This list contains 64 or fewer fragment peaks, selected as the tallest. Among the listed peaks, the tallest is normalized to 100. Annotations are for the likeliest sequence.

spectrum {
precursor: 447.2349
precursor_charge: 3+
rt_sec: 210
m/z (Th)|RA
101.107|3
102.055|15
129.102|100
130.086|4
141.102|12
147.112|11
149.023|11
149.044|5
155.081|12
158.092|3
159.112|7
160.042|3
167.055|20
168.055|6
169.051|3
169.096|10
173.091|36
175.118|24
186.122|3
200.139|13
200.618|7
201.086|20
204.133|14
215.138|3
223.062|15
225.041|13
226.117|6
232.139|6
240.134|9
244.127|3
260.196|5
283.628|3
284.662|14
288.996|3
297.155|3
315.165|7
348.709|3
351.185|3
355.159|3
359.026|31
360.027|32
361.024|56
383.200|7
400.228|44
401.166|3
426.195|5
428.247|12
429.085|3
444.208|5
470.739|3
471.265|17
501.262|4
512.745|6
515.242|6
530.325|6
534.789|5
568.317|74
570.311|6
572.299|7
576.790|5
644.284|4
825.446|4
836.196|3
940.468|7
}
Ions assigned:
y1 +R: 175.118
y3 +PQ: 400.228
y3++: 200.618
y4 +A: 471.265
y5 +P: 568.317
y5++: 284.662
y6++ +K: 348.709
y7 +E: 825.446
y9++ +KD: 534.789
y10++ +A: 570.311
b2 +AE: 201.086
b5 +AKD: 515.242
b6 +E: 644.284
b9 +KPA: 940.468
b9++: 470.739
y1-NH3: 158.092
y3-NH3: 383.200
a2: 173.091
a3: 244.127
internal APQ: 297.155
internal AKD: 315.165
internal EAKD: 444.208
internal KDEK: 501.262
immonium K: 101.107
immonium E: 102.055
ID: AEAKDEKPAPQR
Confidence: confident
Modified residues: none
Molecular formula: C56H94N18O20
Precursor error: -4.7 ppm
Intensity explained: 41%
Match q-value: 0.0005
Taxon: Nitrospira moscoviensis

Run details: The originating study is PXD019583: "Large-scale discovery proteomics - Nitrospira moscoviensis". Sample origin: Nitrospira moscoviensis. The sample: run type: fraction series; strain: M-1; genome: NZ_CP011801.1; material: cells; medium: NOB mineral salts medium with nitrite; setting: membrane bioreactor, steady state; extract: soluble protein fraction, high pH reversed-phase fractionated; fraction: high pH fraction 1. The protein sample was treated with trypsin for digestion. Spectra from Q Exactive.